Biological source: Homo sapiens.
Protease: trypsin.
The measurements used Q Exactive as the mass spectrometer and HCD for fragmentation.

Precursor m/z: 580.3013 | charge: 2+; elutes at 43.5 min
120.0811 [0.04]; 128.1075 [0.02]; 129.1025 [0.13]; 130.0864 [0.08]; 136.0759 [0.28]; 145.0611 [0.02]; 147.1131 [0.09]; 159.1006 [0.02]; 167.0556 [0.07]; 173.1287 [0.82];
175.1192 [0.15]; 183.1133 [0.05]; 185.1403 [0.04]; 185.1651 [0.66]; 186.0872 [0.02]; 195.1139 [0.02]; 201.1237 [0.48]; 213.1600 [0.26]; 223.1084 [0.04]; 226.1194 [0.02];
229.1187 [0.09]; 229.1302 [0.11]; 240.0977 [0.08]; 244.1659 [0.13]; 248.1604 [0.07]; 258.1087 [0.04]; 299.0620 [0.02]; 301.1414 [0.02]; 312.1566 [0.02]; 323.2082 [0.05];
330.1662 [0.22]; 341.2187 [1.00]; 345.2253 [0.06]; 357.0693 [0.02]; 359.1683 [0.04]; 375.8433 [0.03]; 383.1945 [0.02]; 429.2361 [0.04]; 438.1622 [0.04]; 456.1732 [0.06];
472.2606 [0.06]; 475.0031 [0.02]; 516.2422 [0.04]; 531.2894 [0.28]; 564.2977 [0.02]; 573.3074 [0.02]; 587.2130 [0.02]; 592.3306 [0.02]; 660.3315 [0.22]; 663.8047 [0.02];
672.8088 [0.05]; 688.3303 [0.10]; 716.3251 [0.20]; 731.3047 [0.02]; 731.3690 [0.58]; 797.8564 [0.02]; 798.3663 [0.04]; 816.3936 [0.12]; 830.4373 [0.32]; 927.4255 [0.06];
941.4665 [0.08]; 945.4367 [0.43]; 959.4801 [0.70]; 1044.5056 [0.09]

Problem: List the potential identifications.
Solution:
1. TVEVAEGEAVR (99%)

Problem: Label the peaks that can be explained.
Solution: a2 (173.1287), y1 (175.1192), b2-H2O (183.1133), b2 (201.1237), internal VE (229.1187), internal AEG-H2O (240.0977), internal AEG (258.1087), b3-H2O (312.1566), b3 (330.1662), y3 (345.2253), b4 (429.2361), y5 (531.2894), y6 (660.3315), y7 (731.3690), y8 (830.4373), y9-H2O (941.4665), y9 (959.4801)